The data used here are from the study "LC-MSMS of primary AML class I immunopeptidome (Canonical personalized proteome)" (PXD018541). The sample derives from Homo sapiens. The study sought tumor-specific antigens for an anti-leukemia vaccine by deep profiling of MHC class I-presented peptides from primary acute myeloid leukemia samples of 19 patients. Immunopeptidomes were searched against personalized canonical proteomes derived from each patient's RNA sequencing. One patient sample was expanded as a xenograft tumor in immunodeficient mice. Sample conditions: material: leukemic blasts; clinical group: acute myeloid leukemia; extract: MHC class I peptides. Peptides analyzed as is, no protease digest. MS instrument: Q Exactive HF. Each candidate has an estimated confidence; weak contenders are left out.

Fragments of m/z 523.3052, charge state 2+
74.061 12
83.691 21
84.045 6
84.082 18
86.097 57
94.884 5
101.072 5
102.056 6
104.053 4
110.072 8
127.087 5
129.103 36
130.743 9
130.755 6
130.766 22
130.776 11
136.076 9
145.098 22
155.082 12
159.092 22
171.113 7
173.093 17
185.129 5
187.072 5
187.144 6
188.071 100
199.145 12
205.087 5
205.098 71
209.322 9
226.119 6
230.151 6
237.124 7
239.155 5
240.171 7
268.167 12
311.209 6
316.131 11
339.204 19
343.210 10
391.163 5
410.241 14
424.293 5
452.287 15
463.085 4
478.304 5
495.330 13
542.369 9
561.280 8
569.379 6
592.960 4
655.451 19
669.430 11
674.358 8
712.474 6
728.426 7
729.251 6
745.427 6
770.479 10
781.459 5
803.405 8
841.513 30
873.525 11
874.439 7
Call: ATKKLIGEW (near certain, 99%)
Backbone bonds with an ion: 6 of 8
Organism: Homo sapiens
Precursor neutral mass: 1044.596 Da
Assignments:
74.061 12 immonium T
83.691 21 n/a
84.045 6 immonium E-H2O
84.082 18 immonium K-NH3
86.097 57 immonium L/I
94.884 5 n/a
101.072 5 n/a
102.056 6 immonium E
104.053 4 n/a
110.072 8 n/a
127.087 5 n/a
129.103 36 n/a
130.743 9 n/a
130.755 6 n/a
130.766 22 n/a
130.776 11 n/a
136.076 9 n/a
145.098 22 a2
155.082 12 b2-H2O
159.092 22 immonium W
171.113 7 n/a
173.093 17 b2
185.129 5 n/a
187.072 5 n/a
187.144 6 n/a
188.071 100 n/a
199.145 12 n/a
205.087 5 n/a
205.098 71 y1
209.322 9 n/a
226.119 6 n/a
230.151 6 n/a
237.124 7 n/a
239.155 5 n/a
240.171 7 n/a
268.167 12 n/a
311.209 6 n/a
316.131 11 y2-H2O
339.204 19 n/a
343.210 10 n/a
391.163 5 y3
410.241 14 n/a
424.293 5 n/a
452.287 15 n/a
463.085 4 n/a
478.304 5 n/a
495.330 13 n/a
542.369 9 b5
561.280 8 n/a
569.379 6 n/a
592.960 4 n/a
655.451 19 b6
669.430 11 n/a
674.358 8 n/a
712.474 6 b7
728.426 7 n/a
729.251 6 n/a
745.427 6 y6
770.479 10 n/a
781.459 5 n/a
803.405 8 n/a
841.513 30 b8
873.525 11 y7
874.439 7 n/a